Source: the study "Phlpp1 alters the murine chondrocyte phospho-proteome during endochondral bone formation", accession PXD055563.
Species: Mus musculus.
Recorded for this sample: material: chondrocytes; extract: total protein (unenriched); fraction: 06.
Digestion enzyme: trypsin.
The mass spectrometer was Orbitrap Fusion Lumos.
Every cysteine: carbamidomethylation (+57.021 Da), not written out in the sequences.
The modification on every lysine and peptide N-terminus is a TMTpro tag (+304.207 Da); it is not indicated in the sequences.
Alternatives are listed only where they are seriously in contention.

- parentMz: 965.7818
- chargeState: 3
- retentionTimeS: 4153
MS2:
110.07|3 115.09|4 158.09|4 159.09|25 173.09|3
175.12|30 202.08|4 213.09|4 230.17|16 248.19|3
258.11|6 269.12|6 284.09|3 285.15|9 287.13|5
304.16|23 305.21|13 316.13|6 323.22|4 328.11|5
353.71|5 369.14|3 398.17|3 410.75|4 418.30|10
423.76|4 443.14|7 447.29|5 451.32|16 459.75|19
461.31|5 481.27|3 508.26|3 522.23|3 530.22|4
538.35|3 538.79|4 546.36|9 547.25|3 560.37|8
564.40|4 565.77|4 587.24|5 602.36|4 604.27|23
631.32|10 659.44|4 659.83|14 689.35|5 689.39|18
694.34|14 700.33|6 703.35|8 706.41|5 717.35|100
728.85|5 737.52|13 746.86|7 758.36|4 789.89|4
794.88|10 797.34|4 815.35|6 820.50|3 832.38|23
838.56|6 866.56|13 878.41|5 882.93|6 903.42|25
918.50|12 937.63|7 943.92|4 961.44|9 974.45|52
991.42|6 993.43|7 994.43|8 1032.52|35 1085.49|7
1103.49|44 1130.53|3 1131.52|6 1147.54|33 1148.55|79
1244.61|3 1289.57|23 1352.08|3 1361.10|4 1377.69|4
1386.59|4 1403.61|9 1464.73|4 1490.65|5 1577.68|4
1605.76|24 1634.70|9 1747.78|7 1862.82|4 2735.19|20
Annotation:
ion	m/z
y1	175.12
y2	304.16
y4	547.25
y5	604.27
y6	717.35
y7	832.38
y8	903.42
y9	974.45
y10	1103.49
y11	1289.57
y12	1403.61
y13	1490.65
y14	1577.68
y15	1634.70
y16	1747.78
y17	1862.82
b1	461.31
b4	706.41
b4^2	353.71
b6	918.50
b6^2	459.75
b8	1148.55
b9^2	631.32
b10^2	659.83
b11^2	703.35
b12^2	746.86
b15^2	961.44
b23^2	1361.10
y1-NH3	158.09
y2-NH3	287.13
y4-NH3	530.22
y5-NH3	587.24
y6-NH3	700.33
y7-NH3	815.35
y10-H2O	1085.49
y12-NH3	1386.59
b3-NH3	602.36
b4-NH3	689.39
b7-H2O^2	508.26
b8-H2O	1130.53
b8-NH3	1131.52
b8-H2O^2	565.77
b9-NH3	1244.61
b11-H2O^2	694.34
b13-H2O^2	794.88
int. SN	202.08
int. PD	213.09
int. AAD	258.11
int. WE	316.13
int. PDD	328.11
int. PDDD	443.14
imm. W	159.09
whole tag	305.21
Sequence: RSASPDDDLGSSNWEAADLGNEER
ID confidence: 99%
Modifications: only the fixed ones
Elemental formula: C112[13C]7H184N34[15N]2O48
Theoretical neutral mass: 2894.3239 Da
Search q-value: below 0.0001
Species: Mus musculus
Observed mass: 2894.324 Da
Stretches of unproven order: S2-S4, P5-D6, N21-E22